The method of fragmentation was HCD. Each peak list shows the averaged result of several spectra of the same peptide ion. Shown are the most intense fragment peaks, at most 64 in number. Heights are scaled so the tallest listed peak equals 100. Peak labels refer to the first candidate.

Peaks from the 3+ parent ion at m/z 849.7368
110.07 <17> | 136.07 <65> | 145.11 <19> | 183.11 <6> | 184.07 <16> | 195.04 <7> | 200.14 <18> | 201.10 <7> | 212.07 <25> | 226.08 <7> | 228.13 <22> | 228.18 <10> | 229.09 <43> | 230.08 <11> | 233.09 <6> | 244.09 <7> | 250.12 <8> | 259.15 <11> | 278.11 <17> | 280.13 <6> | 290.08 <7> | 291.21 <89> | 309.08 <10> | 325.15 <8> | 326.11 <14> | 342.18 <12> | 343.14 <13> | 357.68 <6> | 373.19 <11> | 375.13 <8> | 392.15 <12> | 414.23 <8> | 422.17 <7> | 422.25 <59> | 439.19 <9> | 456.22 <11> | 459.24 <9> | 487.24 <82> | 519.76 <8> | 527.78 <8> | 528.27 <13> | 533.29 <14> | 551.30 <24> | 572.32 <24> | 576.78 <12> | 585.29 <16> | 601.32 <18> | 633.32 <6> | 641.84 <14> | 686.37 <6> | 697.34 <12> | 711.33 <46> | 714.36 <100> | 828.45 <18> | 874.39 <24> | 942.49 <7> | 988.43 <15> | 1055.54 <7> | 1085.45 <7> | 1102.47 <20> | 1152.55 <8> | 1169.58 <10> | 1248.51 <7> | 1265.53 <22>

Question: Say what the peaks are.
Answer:
291.21 → y1
422.25 → y2
551.30 → y3
711.33 → y4
874.39 → y5
988.43 → y6
1102.47 → y7
1265.53 → y8
259.15 → b1
373.19 → b2
487.24 → b3
714.36 → b5
1055.54 → b8
1169.58 → b9
533.29 → y3-H2O
1085.45 → y7-NH3
1248.51 → y8-NH3
697.34 → b5-NH3
1152.55 → b9-NH3
459.24 → a3
686.37 → a5
200.14 → internal-NI-CO
201.10 → internal-NN-CO
228.13 → internal-NI
229.09 → internal-NN
250.12 → internal-YN-CO
278.11 → internal-YN
290.08 → internal-C(cam)E
342.18 → internal-NNI
343.14 → internal-NNN
392.15 → internal-YNN
456.22 → internal-NNIN
136.07 → Imm-Y
145.11 → cleaved tag

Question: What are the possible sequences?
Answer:
#1 (itraq4)-NNNININNNIYNNYC(cam)EMK(itraq4) | 99%

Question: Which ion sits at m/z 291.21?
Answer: mz=291.21; ion=y1; description=the last residue (K), charge 1+